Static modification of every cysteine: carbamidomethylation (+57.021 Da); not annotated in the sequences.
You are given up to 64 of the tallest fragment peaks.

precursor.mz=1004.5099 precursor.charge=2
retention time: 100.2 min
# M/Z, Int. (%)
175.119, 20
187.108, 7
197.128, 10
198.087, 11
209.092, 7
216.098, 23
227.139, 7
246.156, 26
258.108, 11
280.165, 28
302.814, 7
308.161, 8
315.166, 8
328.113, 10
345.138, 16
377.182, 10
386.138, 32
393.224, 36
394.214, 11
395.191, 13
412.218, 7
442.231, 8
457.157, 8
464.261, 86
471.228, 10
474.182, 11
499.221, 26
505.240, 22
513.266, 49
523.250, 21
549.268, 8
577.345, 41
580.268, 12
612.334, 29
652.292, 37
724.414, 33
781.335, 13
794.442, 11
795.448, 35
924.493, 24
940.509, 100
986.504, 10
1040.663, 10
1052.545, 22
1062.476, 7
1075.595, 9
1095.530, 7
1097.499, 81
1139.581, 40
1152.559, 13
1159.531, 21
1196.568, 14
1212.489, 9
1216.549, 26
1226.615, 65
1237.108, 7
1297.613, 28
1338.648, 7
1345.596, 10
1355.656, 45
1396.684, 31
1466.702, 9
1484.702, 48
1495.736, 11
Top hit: (+26.02)-TVTNAVVTVPAYFNDSQR
How sure: fairly high
Alternatives: none close
Mass error: -0.5 ppm | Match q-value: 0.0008 | Organism: Mus musculus | Observed mass: 2007.005 Da
Explained peaks:
y1+ 175.12
y4+ 505.24
y9+ 1097.50
y10+ 1196.57
y11+ 1297.61
y12+ 1396.68
b2+ 227.14
b4+ 442.23
b5+ 513.27
b6+ 612.33
b8-H2O+ 794.44
int VTN 315.17

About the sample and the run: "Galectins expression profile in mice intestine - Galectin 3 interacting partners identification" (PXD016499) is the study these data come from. Sample organism: Mus musculus. Conditions of this sample: strain: C57BL/6; material: jejunum enterocytes. The enzyme used for digestion was trypsin. Fragmented using HCD.